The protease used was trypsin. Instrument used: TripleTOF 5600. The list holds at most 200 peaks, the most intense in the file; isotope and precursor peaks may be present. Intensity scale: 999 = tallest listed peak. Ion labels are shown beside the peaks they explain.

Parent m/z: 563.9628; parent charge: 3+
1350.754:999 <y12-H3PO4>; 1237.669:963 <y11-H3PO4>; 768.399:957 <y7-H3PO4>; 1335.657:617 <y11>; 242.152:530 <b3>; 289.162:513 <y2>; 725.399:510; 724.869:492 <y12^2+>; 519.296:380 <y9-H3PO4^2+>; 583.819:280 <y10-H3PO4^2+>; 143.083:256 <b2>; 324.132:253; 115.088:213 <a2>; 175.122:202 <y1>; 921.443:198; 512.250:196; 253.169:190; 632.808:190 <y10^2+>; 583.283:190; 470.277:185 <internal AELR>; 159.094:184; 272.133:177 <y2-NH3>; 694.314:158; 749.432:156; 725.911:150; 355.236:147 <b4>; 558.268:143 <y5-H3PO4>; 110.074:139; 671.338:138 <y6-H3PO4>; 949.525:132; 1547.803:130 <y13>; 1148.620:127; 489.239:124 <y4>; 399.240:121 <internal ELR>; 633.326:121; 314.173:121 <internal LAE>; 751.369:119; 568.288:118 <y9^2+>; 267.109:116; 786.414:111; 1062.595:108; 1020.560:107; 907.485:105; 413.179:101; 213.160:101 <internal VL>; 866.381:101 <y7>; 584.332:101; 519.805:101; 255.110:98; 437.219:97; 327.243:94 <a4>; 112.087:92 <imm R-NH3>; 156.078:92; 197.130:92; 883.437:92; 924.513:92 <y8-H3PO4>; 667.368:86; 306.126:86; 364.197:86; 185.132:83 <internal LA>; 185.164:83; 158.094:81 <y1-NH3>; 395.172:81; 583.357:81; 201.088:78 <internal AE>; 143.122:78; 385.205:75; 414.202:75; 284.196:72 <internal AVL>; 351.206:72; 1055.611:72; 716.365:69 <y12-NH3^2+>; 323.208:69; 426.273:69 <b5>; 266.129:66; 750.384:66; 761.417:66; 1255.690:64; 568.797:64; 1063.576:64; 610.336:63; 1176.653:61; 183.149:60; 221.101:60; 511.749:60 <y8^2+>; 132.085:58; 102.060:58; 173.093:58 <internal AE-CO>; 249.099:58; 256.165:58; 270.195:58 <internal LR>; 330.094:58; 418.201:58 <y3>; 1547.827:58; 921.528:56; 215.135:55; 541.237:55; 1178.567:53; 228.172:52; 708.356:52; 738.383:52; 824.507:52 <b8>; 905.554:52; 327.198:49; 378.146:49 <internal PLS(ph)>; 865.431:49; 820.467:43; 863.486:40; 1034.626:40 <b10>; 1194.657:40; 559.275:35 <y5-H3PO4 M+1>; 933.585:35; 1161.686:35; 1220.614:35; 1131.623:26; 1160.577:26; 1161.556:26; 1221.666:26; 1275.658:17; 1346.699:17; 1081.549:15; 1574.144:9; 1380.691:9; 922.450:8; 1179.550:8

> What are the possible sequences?
#1 AAVLAELRPLS(ph)AENR, probability 99%